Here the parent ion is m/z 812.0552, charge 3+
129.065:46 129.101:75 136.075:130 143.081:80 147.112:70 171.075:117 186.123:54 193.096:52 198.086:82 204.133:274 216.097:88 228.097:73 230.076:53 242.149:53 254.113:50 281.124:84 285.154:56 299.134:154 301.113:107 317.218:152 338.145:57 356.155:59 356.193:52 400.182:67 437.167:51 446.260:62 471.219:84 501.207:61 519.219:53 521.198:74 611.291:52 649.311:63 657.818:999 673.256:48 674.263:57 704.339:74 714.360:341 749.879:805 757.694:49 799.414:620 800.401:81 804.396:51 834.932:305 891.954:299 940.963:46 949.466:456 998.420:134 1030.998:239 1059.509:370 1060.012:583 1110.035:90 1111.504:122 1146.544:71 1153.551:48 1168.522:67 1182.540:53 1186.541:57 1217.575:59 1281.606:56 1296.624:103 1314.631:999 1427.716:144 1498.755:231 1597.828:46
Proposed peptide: GASTGYDNAVALPAGGRGDEEELGK
Confidence: 99%
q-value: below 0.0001 | Observed mass: 2433.144 Da
Assigned peaks: {"b2": 129.065, "y1-18": 129.101, "imm(Y)": 136.075, "y1": 147.112, "y2-18": 186.123, "b3-18": 198.086, "y2": 204.133, "b3": 216.097, "internal-DN": 230.076, "internal-AVA": 242.149, "internal-NAV": 285.154, "b4-18": 299.134, "internal-DNA": 301.113, "y3": 317.218, "b5-18": 356.155, "internal-NAVA": 356.193, "internal-DNAV": 400.182, "internal-TGYD": 437.167, "y4": 446.260, "b6-18": 519.219, "y13-17^2+": 649.311, "y13^2+": 657.818, "y6": 704.339, "y14^2+": 714.360, "y15^2+": 749.879, "y16^2+": 799.414, "y17^2+": 834.932, "y18^2+": 891.954, "y19-17^2+": 940.963, "y19^2+": 949.466, "y20^2+": 1030.998, "y21^2+": 1059.509, "y21^2+ 13C": 1060.012, "y22^2+": 1110.035, "y11": 1146.544, "y23^2+": 1153.551, "b13": 1217.575, "y13-18": 1296.624, "y13": 1314.631, "y14": 1427.716, "y15": 1498.755, "y16": 1597.828}

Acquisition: Species of origin: Lathyrus oleraceus. The study asks how lipids move from the chloroplast envelope to the thylakoid membrane, testing for direct membrane contacts. Pea chloroplast membranes were split into inner envelope and thylakoid fractions and then separated on continuous sucrose gradients. Serial gradient fractions were profiled by proteomics to find proteins enriched in an intermediate-density membrane population. Experimental condition: material: chloroplast membrane fraction; extract: sucrose gradient membrane fraction, in-gel tryptic digest. Peptides were produced with trypsin as the protease. Mass spectrometer: Orbitrap Eclipse.